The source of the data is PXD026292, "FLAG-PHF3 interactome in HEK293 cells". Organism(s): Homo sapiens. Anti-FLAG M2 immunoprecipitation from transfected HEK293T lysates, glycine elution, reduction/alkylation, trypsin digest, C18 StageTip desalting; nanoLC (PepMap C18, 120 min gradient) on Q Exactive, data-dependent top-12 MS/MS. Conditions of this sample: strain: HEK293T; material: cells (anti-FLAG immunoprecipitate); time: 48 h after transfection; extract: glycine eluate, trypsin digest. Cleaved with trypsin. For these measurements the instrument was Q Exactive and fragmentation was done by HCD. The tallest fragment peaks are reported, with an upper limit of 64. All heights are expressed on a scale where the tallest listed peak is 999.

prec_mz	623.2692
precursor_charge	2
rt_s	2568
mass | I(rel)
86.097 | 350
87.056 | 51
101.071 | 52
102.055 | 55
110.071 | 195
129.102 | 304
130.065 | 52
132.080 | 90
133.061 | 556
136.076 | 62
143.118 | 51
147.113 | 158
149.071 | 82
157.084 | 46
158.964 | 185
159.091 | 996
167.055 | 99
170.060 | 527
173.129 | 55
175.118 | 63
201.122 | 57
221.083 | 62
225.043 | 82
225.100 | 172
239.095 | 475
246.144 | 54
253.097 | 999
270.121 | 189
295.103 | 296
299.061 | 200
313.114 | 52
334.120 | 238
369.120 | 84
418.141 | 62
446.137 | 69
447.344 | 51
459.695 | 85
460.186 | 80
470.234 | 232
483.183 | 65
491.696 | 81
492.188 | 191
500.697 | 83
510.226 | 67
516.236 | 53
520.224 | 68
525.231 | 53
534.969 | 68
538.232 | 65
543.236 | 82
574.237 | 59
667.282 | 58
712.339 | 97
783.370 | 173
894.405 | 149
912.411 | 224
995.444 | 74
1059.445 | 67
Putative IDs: {"WM[Oxidation]EANQHSLN": "98%"}
Modifications: oxidation on M2
Chemical formula: C52H76N16O18S
Calculated monoisotopic mass: 1244.5244 Da
Precursor error: -0.5 ppm
Matched intensity: 44%
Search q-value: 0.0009
Protein match: RNA-binding protein 10 (RBM10, P98175)
Location: 187-196
Specificity: one end was not made by the enzyme
Fragment ions:
86.097,immonium L/I
87.056,immonium N
101.071,immonium Q
102.055,immonium E
110.071,immonium H
133.061,y1
159.091,immonium W
246.144,y2
270.121,b2-CH4SO
334.120,b2
470.234,y4
491.696,b8-H2O++
492.188,b8-NH3++
500.697,b8++
712.339,y6
783.370,y7
894.405,y8-H2O
912.411,y8
995.444,y9-CH4SO
1059.445,y9